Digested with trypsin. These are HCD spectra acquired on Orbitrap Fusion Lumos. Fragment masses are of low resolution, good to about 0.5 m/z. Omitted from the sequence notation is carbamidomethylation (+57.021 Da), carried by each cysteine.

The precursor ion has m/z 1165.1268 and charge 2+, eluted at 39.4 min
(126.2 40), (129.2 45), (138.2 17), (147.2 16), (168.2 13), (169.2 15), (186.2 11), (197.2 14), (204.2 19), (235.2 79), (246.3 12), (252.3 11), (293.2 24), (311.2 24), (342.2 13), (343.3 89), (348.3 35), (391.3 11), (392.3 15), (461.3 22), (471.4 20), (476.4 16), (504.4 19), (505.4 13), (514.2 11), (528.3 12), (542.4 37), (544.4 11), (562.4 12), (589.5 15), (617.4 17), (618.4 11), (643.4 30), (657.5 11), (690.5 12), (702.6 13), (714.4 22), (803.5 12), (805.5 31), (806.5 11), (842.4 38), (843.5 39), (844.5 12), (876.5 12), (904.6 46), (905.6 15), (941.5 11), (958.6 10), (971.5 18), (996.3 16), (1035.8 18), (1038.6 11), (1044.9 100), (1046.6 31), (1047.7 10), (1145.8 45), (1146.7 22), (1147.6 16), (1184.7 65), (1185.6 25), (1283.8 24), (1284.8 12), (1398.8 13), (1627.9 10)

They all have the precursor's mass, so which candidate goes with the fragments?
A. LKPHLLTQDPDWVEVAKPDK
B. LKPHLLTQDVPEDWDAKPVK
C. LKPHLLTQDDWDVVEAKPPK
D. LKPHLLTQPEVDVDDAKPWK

Candidate B.

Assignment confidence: 99%
Annotation:
129.2 y1-H2O
147.2 y1
246.3 y2
311.2 a3
343.3 y3
471.4 y4
476.4 b4
542.4 y5
589.5 b5
657.5 y6
702.6 b6
803.5 b7
805.5 y14-H2O 2+
843.5 y7
844.5 y7 M+1
941.5 y8-NH3
958.6 y8
996.3 y17 2+
1044.9 y18 2+
1046.6 b9
1047.7 b9 M+1
1145.8 b10
1146.7 b10 M+1
1184.7 y10
1185.6 y10 M+1
1283.8 y11
1284.8 y11 M+1
1398.8 y12
1627.9 y14